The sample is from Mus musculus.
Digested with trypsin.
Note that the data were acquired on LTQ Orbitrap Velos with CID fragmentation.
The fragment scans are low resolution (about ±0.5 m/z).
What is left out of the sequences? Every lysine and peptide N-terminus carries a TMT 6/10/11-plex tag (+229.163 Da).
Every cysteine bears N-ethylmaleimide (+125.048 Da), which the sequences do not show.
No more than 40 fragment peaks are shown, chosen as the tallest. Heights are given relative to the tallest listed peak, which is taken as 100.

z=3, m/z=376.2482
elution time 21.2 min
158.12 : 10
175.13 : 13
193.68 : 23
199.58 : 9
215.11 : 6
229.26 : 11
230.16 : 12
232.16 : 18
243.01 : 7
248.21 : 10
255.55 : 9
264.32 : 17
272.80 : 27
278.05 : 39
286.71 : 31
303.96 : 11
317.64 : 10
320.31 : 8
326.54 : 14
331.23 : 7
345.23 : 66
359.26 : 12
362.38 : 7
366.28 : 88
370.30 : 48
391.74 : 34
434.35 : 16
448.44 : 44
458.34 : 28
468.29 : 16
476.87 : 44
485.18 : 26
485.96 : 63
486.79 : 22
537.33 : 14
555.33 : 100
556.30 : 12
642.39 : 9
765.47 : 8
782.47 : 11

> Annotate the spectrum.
{"158.12": "y1-17", "175.13": "y1", "193.68": "b1(2+)", "215.11": "y2-17", "232.16": "y2", "243.01": "b2(2+)", "278.05": "y5(2+)", "286.71": "b3(2+)", "345.23": "y3", "362.38": "y7-18(2+)", "370.30": "parent-18(3+)", "391.74": "b5(2+)", "448.44": "b6(2+)", "458.34": "y4", "476.87": "b7(2+)", "555.33": "y5", "556.30": "y5 iso1", "642.39": "y6", "765.47": "b5-17", "782.47": "b5"}

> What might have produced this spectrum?
RVSPLIGR
Reliability: 0.99